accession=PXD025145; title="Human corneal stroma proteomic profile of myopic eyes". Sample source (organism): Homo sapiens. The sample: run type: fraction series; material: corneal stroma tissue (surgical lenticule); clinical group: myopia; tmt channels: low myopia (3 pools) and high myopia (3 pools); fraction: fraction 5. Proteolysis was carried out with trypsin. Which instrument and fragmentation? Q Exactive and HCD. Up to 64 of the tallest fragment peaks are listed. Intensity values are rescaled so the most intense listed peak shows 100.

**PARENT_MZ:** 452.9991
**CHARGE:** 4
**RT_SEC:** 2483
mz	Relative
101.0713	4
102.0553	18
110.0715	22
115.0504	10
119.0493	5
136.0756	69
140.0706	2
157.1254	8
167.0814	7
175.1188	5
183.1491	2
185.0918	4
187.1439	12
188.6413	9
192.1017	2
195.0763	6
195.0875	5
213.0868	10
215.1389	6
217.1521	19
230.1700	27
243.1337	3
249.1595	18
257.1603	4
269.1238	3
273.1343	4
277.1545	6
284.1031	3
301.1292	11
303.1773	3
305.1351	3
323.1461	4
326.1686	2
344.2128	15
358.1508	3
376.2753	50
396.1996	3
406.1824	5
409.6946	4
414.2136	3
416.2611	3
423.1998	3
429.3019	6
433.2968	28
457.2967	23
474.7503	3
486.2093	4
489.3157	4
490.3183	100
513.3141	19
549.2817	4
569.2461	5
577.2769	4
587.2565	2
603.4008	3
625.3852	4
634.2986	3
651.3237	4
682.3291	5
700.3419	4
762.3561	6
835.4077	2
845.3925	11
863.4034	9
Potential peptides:
  YLYHGQTLETLGGK(tmt) - 99%
Modified residues: a TMT 6/10/11-plex tag on K14
Precursor mass error: +0.1 ppm
Intensity explained: 75%
Bonds covered: 9 of 13
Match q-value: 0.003
Protein match: Transforming growth factor-beta-induced protein ig-h3 (TGFBI, Q15582)
Residues: 448-461
Species: Homo sapiens
Precursor neutral mass: 1807.967 Da
Residues the ladder does not order: Y1-L2, Y3-H4, L8-T10
Matched peaks:
| m/z | ion |
|---|---|
| 490.3183 | y_3 |
| 136.0756 | Imm-Y |
| 376.2753 | y_1 |
| 433.2968 | y_2 |
| 230.1700 | tag ion |
| 110.0715 | Imm-H |
| 217.1521 | y_2++ |
| 102.0553 | Imm-E |
| 249.1595 | a_2 |
| 344.2128 | y_5-NH3++ |
| 187.1439 | int. TL-CO |
| 301.1292 | int. YH |
| 845.3925 | b_7-H2O |
| 115.0504 | int. GG |
| 188.6413 | y_1++ |
| 863.4034 | b_7 |
| 762.3561 | b_6 |
| 277.1545 | b_2 |
| 215.1389 | int. TL |
| 195.0875 | int. HG |
| 273.1343 | int. YH-CO |
| 549.2817 | a_4 |
| 323.1461 | int. HGQ |
| 577.2769 | b_4 |
| 486.2093 | int. YHGQ |
| 101.0713 | Imm-Q |
| 651.3237 | b_11-H2O++ |
| 358.1508 | int. YHG |
| 634.2986 | b_5 |
| 243.1337 | int. LE |
| 603.4008 | y_4 |
| 423.1998 | b_7-H2O++ |
| 414.2136 | int. LYH |
| 835.4077 | a_7 |